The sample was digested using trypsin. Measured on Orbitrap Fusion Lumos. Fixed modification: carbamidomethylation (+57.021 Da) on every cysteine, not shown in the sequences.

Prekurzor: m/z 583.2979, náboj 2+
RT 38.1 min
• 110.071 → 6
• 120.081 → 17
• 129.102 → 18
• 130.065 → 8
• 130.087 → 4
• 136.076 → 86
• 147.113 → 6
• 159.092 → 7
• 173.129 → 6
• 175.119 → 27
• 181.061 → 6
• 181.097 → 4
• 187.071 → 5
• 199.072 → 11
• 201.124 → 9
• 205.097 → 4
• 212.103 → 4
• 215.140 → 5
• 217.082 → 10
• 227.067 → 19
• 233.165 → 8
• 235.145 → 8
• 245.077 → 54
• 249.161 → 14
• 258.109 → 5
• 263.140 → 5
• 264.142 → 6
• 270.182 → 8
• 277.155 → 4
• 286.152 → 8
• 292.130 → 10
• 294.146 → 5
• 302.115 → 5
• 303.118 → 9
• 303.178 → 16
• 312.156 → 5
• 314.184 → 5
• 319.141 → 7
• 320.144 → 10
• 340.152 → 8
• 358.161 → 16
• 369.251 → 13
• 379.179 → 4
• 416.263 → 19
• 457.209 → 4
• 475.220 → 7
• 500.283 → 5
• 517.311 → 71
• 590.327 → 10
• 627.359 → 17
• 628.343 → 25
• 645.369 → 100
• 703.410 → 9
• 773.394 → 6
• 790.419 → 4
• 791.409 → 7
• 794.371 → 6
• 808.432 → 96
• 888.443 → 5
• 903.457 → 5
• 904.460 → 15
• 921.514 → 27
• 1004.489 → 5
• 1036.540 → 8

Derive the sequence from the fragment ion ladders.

Precursor: m/z 583.2979; charge: 2+; neutral mass: 1164.581 Da.

For the y series, read from the C-terminus and start from water plus a proton (19.018):
y1 175.119: +156.101 = R
y2 303.178: +128.059 = Q
y3 416.263: +113.085 = L/I
y4 517.311: +101.048 = T
y5 645.369: +128.058 = Q
y6 808.432: +163.063 = Y
y7 921.514: +113.082 = L/I
y8 1036.540: +115.026 = D
Subtract the last y ion from the whole peptide (MH+): 129.05 = E

With a proton (1.007) as the starting point, the b ladder from the N-terminus reads:
b2 245.077: +244.070 = a gap (could be D + E, or M(+15.99) + P, in either order)
b3 358.161: +113.084 = L/I

The sequence assigned to this spectrum is EDLYQTLQR, and its computed mass is 1164.578 Da. The masses do not tell L from I, so that choice is not read from the ladders.

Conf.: 0.99
Peak labels: [(136.08, "immonium Y"), (175.12, "y1"), (215.14, "int TL"), (217.08, "a2"), (227.07, "b2-18"), (245.08, "b2"), (249.16, "int LY-28"), (277.16, "int LY"), (286.15, "y2-17"), (292.13, "int YQ"), (303.18, "y2"), (314.18, "y5-18(2+)"), (340.15, "b3-18"), (358.16, "b3"), (416.26, "y3"), (500.28, "y4-17"), (517.31, "y4"), (627.36, "y5-18"), (628.34, "y5-17"), (645.37, "y5"), (790.42, "y6-18"), (791.41, "y6-17"), (808.43, "y6"), (921.51, "y7"), (1036.54, "y8")]